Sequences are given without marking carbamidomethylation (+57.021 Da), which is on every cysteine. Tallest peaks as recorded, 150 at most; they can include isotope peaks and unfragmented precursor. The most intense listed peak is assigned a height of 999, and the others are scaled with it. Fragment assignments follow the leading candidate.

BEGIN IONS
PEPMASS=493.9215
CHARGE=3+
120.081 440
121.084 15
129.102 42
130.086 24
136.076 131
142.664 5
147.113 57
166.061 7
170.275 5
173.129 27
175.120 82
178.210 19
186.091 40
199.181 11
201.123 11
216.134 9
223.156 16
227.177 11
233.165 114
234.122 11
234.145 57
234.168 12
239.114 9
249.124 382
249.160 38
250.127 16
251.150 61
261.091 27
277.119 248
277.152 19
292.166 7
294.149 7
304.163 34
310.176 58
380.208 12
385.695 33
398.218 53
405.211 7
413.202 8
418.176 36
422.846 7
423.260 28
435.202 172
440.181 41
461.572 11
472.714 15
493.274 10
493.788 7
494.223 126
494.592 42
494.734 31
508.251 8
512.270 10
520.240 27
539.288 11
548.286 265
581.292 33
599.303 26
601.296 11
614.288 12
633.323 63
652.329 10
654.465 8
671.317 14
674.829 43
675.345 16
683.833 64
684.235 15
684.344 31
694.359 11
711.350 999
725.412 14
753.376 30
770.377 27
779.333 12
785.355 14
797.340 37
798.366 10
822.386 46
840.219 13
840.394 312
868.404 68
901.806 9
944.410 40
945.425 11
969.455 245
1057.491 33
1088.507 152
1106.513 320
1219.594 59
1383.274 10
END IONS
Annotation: 147.113: y1, 310.176: y2, 423.260: y3, 652.329: y5, 753.376: y6, 868.404: y7, 969.455: y8, 1106.513: y9, 1219.594: y10, 683.833: y11++, 1057.491: b9, 129.102: y1-H2O, 130.086: y1-NH3, 292.166: y2-H2O, 1088.507: y9-H2O, 601.296: y10-H2O++, 674.829: y11-H2O++, 520.240: b9-H2O++, 233.165: a2, 398.218: internal-FLH, 120.081: imm. F, 136.076: imm. Y, 121.084: imm. F M+1, 234.168: a2 M+1
Plausible peptides:
- IFLHTDTNDLYK	confident, 99%
Mods: none | Chemical formula: C68H102N16O21 | Theoretical neutral mass: 1478.7405 Da | Mass error: +1.4 ppm | Residues the ladder does not order: N8-D9

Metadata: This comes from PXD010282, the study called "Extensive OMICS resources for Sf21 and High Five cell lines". The study's record names Spodoptera frugiperda and Trichoplusia ni. Recorded for this sample: strain: High Five; material: cells; extract: tryptic peptides, high pH reversed-phase prefractionated; method: MaxQuant Andromeda peak list, HCD FTMS. Digested with trypsin. Processing: isotope clusters collapsed and converted to charge 1; other peaks left as measured.